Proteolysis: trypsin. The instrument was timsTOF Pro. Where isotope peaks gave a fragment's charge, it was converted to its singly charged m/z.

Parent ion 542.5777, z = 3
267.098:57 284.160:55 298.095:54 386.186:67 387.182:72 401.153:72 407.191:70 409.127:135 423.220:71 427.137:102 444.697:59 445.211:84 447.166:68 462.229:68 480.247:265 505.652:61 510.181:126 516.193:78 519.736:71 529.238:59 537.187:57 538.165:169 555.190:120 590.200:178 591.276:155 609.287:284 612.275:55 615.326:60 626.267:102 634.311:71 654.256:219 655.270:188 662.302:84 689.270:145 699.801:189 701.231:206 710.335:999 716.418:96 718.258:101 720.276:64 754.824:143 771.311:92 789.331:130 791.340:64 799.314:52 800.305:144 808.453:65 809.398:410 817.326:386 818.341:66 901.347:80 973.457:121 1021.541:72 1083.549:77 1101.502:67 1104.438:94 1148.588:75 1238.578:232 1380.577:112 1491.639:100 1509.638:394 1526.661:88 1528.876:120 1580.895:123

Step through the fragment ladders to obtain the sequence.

A precursor at m/z 542.5777 with charge 3+ means a neutral mass of 1624.711 Da.

y series, C-terminal end first, starting from the mass of water plus a proton (19.018):
y 423.220: +404.202 = unidentified residues
y 480.247: +57.027 = G
y 609.287: +129.040 = E
y 710.335: +101.048 = T
y 809.398: +99.063 = V
y 1101.502: +292.104 = perhaps E + Y (order unknown)
y 1238.578: +137.076 = H
y 1526.661: +288.083 = perhaps C(+57.02) + Q (order unknown)
Whole peptide (MH+) minus the last y ion: 99.06 = V

b-ion series, N-terminus onward, starting at 1.007 (a proton):
b 654.256: +653.249 = unidentified residues
b 817.326: +163.070 = Y

Across the two ladders, b 654.256 to the complement of y 1101.502: 129.03 = E

The steps fix V[gap 288.083]HEYVTEG[gap 404.202], where a mass stands for residues that they leave open.

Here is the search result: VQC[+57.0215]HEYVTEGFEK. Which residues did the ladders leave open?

QC[+57.0215] accounts for the 288.083 gap (calc. 288.089).
FEK accounts for the 404.202 gap (calc. 404.206).
Calculated mass 1624.719 Da; observed 1624.711 Da.

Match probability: 99%
Peak identities:
- 298.10: int C[+57.0215]H
- 409.13: int C[+57.0215]HE-H2O
- 423.22: y(3)
- 427.14: int C[+57.0215]HE
- 462.23: y(4)-H2O
- 480.25: y(4)
- 529.24: int HEYV
- 590.20: int C[+57.0215]HEY
- 591.28: y(5)-H2O
- 609.29: y(5)
- 626.27: a(5)
- 654.26: b(5)
- 699.80: y(11)²⁺
- 710.34: y(6)
- 754.82: y(12)-H2O²⁺
- 789.33: a(6)
- 799.31: b(6)-H2O
- 800.31: b(6)-NH3
- 809.40: y(7)
- 817.33: b(6)
- 1101.50: y(9)
- 1238.58: y(10)
- 1380.58: y(11)-H2O
- 1509.64: y(12)-NH3
- 1526.66: y(12)